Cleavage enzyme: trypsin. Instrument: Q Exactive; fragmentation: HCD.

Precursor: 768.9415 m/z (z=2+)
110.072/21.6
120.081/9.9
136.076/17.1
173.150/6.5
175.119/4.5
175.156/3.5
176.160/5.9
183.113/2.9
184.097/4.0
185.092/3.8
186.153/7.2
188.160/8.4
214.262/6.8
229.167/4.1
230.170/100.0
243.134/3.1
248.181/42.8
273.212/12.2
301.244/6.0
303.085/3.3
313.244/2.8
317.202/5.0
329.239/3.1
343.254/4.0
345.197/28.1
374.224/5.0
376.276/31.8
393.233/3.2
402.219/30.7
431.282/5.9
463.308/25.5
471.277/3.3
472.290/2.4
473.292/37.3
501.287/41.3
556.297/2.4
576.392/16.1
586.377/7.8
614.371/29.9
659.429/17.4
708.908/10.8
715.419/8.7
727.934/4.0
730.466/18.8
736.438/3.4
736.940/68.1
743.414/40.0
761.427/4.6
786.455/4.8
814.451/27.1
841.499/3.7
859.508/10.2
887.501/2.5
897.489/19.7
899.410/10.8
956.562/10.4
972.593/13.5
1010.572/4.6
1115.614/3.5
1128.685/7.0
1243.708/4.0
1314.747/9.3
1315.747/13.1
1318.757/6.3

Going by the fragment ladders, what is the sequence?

Converting the precursor at m/z 768.9415 (2+) to neutral mass gives 1535.868 Da.

y series, read from the C-terminus, starting from water plus a proton (19.018):
y1 376.276: +357.258 = K(+229.16)
y2 463.308: +87.032 = S
y3 576.392: +113.084 = L/I
Difference between MH+ and the last y ion: 960.48 = an unread stretch

For the b series, read from the N-terminus and start from a proton (1.007):
b1 345.197: +344.190 = possibly D, after taking off the terminal +229.16
b2 402.219: +57.022 = G
b3 501.287: +99.068 = V
b4 614.371: +113.084 = L/I
b5 743.414: +129.043 = E
b6 814.451: +71.037 = A

The complement of y 576.392 lies 147.04 from b 814.451: M(+15.99)

The steps fix [gap 344.190]GVLEAM[+15.9949]LSK[+229.1629], where a mass stands for residues that they leave open. L stands for leucine or isoleucine, which have the same mass.

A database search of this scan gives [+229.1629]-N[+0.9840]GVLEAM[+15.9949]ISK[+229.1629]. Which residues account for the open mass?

[+229.1629]-N[+0.9840] accounts for the 344.190 gap (calc. 344.190).
The whole peptide comes to 1535.863 Da, against 1535.868 measured.

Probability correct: 0.99
Fragment annotation: 376.276: y1, 463.308: y2, 576.392: y3, 345.197: b1, 402.219: b2, 501.287: b3, 614.371: b4, 743.414: b5, 814.451: b6, 659.429: y4-CH4SO, 730.466: y5-CH4SO, 859.508: y6-CH4SO, 972.593: y7-CH4SO, 1128.685: y9-CH4SO, 897.489: b7-CH4SO, 1010.572: b8-CH4SO, 317.202: a1, 374.224: a2, 473.292: a3, 586.377: a4, 715.419: a5, 786.455: a6, 736.940: p-CH4SO++, 230.170: whole tag